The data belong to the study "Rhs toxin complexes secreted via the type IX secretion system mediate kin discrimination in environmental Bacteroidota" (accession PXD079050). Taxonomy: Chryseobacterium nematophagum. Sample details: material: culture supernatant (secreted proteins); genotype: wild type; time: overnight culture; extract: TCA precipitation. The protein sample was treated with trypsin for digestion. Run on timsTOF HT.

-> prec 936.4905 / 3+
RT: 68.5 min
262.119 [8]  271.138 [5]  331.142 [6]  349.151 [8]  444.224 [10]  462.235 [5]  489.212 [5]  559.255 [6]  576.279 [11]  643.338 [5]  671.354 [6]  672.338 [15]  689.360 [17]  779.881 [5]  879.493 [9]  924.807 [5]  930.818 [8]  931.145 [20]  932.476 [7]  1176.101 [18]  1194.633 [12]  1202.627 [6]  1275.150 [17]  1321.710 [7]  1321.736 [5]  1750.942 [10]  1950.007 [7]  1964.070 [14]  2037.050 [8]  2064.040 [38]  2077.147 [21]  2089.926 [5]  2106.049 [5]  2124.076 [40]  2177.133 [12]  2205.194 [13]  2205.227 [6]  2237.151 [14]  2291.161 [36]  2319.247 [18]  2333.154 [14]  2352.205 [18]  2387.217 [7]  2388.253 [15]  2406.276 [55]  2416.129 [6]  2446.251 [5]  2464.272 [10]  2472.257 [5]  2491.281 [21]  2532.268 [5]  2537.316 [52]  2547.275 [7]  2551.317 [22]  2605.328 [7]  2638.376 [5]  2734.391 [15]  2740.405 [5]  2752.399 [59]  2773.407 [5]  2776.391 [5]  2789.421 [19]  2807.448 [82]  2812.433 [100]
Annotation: y10 (1194.633), y15 (1750.942), y17 (1964.070), y18 (2077.147), y19 (2205.194), y20 (2319.247), y21 (2406.276), y22 (2537.316), b3 (271.138), b5 (489.212), b23 (2532.268), y21-H2O (2388.253), prec-NH3^3 (930.818), prec (2807.448), prec-NH3^3+i (931.145)
Plausible peptides:
  GNVMSNQINVSELVKGEYIITIEEK (confidence 85%)
Mods: none | Molecular formula: C122H203N31O42S | Calculated monoisotopic mass: 2806.4423 Da | Mass error: +2.6 ppm | Species: Chryseobacterium nematophagum | Observed mass: 2806.450 Da | Stretches of unproven order: G1-V3, N9-V10, S11-K15, G16-E23, E24-K25